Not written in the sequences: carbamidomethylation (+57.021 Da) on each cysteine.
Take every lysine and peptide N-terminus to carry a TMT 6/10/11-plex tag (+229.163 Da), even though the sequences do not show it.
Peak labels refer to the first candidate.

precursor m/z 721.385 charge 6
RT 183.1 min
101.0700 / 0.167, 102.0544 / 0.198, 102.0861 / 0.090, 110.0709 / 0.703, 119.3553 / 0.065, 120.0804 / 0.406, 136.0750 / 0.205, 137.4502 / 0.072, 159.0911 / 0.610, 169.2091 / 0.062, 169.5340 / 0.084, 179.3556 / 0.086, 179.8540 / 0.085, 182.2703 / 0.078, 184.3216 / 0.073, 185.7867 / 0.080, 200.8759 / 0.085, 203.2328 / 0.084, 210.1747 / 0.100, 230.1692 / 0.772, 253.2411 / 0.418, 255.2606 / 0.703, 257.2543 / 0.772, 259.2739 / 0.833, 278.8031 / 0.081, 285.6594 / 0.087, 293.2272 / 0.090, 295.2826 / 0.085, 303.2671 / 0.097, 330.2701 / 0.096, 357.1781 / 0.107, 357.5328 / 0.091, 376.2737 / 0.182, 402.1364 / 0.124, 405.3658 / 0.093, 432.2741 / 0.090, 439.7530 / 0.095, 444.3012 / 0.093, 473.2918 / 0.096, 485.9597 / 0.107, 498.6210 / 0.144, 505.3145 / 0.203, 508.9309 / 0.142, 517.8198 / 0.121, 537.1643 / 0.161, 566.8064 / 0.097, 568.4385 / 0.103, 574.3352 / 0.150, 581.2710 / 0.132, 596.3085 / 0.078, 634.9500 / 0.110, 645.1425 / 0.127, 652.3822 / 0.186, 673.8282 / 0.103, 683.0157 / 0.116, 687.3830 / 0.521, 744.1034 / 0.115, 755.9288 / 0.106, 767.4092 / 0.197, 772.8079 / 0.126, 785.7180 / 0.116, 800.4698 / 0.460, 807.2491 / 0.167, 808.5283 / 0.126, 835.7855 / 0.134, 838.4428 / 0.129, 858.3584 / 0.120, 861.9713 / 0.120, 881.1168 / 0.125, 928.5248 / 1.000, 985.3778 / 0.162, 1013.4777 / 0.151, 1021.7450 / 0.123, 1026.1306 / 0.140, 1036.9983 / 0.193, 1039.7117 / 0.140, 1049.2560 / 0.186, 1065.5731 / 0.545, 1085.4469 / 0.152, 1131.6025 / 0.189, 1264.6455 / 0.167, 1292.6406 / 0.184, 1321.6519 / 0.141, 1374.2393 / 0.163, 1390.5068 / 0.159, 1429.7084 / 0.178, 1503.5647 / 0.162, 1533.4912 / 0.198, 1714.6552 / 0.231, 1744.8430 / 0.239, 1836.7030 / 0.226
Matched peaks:
928.5248: b6
230.1692: intact tag
110.0709: imm. H
159.0911: imm. W
1065.5731: b7
687.3830: b4
800.4698: b5
120.0804: imm. F
136.0750: imm. Y
505.3145: y2
102.0544: imm. E
767.4092: y4
652.3822: y3
376.2737: y1
101.0700: imm. Q
574.3352: internal TKD
444.3012: b2
Match: TINELQHHIDVDFTKDEIQDWYKDFEK
Posterior probability: 0.90
Lower-ranked matches: nothing close
Modified residues: only the fixed ones
Theoretical neutral mass: 4322.2671 Da
Bonds covered: 9 of 26
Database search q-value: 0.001
From protein: Neurocalcin delta (MGAL_10B050608, A0A8B6G7I8)
Position in protein: 14-40

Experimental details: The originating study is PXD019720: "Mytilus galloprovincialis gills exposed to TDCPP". The sample was sourced from Mytilus galloprovincialis. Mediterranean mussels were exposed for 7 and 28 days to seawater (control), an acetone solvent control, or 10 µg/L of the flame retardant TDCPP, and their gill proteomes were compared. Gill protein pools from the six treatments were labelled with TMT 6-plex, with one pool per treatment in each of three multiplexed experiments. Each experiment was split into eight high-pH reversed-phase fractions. The protease used was trypsin. The instrument in this experiment was LTQ Orbitrap Elite.